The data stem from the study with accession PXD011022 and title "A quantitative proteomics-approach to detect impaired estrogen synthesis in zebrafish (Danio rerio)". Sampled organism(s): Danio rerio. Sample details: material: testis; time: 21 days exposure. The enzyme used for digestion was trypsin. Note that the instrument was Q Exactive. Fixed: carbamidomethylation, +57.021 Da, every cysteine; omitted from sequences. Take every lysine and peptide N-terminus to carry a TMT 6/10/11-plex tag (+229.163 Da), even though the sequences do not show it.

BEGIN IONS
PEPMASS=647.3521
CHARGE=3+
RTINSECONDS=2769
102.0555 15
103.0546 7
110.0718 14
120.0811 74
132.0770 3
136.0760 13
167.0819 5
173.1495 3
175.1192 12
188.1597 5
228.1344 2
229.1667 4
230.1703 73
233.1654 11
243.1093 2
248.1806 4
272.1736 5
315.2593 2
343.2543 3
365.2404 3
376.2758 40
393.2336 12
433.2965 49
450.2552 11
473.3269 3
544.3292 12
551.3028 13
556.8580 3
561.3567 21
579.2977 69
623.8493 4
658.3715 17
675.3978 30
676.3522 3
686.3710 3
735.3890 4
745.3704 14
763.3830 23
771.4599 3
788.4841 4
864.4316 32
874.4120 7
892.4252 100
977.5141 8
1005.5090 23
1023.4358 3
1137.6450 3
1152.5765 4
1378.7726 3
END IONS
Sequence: YGEPSEIFINQGK (99%)
Molecular formula: C83[13C]8H140N18[15N]2O26; Calculated mass: 1939.0457 Da; Mass error: -5.8 ppm; Explained intensity: 88%; Backbone bonds with an ion: 12 of 12; Taxon: Danio rerio; Measured neutral mass: 1939.034 Da; Residues the ladder does not order: none
Identified fragments:
  102.0555 imm. E
  120.0811 imm. F
  136.0760 imm. Y
  228.1344 IN internal
  230.1703 tag ion
  243.1093 NQ internal
  365.2404 a1
  376.2758 y1
  393.2336 b1
  433.2965 y2
  450.2552 b2
  544.3292 y3-NH3
  551.3028 a3
  561.3567 y3
  579.2977 b3
  623.8493 y9-H2O++
  658.3715 y4-NH3
  675.3978 y4
  676.3522 b4
  735.3890 a5
  745.3704 b5-H2O
  763.3830 b5
  771.4599 y5-NH3
  788.4841 y5
  864.4316 a6
  874.4120 b6-H2O
  892.4252 b6
  977.5141 a7
  1005.5090 b7
  1152.5765 b8